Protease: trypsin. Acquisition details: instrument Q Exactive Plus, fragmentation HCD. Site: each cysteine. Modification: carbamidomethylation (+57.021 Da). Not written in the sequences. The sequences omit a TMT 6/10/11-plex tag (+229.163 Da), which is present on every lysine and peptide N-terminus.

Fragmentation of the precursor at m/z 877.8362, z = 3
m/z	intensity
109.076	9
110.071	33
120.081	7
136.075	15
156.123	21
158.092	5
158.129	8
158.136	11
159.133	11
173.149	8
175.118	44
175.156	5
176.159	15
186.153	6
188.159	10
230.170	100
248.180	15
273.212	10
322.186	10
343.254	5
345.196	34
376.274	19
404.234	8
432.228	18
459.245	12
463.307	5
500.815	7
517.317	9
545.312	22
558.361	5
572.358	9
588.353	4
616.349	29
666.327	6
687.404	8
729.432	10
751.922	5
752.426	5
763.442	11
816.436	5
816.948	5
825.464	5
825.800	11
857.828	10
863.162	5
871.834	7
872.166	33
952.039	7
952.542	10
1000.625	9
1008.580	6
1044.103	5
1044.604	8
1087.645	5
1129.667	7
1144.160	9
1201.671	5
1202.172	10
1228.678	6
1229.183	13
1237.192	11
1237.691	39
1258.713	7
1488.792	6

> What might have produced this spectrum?
DSLALGKTEEEALKHFR
Match confidence: near certain
Also possible: none

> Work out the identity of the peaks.
175.118 y1; 322.186 y2; 459.245 y3; 1000.625 y6; 500.815 y6^2+; 1129.667 y7; 1258.713 y8; 1488.792 y10; 952.039 y12^2+; 1008.580 y13^2+; 1044.103 y14^2+; 1144.160 y16^2+; 345.196 b1; 432.228 b2; 545.312 b3; 616.349 b4; 729.432 b5; 572.358 b7^2+; 687.404 b9^2+; 751.922 b10^2+; 158.092 y1-NH3; 404.234 a2; 517.317 a3; 588.353 a4; 871.834 precursor-H2O^3+; 872.166 precursor-NH3^3+; 110.071 Imm-H; 120.081 Imm-F; 230.170 intact tag; 752.426 b10^2+ 13C; 952.542 y12^2+ 13C; 1044.604 y14^2+ 13C

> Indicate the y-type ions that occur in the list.
y1, y2, y3, y6, y7, y8, y10, y12, y13, y14 and y16.

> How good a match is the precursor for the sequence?
Taking 877.8406 as the calculated m/z, the error equals -5.0 ppm.

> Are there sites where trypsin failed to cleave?
The number of missed sites is 2: after K7 and K14.